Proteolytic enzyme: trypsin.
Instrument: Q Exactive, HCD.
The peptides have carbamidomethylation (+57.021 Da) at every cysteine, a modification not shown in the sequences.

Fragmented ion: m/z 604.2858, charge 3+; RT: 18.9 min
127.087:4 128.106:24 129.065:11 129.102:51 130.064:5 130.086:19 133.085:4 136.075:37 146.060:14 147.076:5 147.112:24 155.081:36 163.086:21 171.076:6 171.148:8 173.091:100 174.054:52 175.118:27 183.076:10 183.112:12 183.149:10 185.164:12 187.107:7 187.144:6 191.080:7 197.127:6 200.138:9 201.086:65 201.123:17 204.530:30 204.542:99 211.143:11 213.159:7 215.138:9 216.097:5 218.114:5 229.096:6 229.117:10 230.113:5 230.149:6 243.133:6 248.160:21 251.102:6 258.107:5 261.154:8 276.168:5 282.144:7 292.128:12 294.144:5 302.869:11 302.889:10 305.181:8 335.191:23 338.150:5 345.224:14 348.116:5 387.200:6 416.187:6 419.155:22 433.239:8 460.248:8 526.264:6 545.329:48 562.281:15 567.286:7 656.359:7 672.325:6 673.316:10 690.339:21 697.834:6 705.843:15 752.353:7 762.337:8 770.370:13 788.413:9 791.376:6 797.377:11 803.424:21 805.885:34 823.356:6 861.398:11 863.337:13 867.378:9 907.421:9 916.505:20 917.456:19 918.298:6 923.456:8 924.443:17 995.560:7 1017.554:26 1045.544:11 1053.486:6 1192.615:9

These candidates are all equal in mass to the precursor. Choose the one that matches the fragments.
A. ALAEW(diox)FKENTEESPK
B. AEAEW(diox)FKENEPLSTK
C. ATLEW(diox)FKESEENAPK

Option B.

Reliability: 90%
Annotation:
mz,ion
129.102,y1-H2O
130.086,y1-NH3
147.112,y1
173.091,a2
183.076,b2-H2O
201.086,b2
230.149,y2-H2O
248.160,y2
335.191,y3
419.155,internal AEW(diox)
545.329,y5
656.359,y6-H2O
705.843,y11²⁺
770.370,y12²⁺
788.413,y7
797.377,y13-NH3²⁺
805.885,y13²⁺
861.398,y14-H2O²⁺
917.456,y8
1045.544,y9
1192.615,y10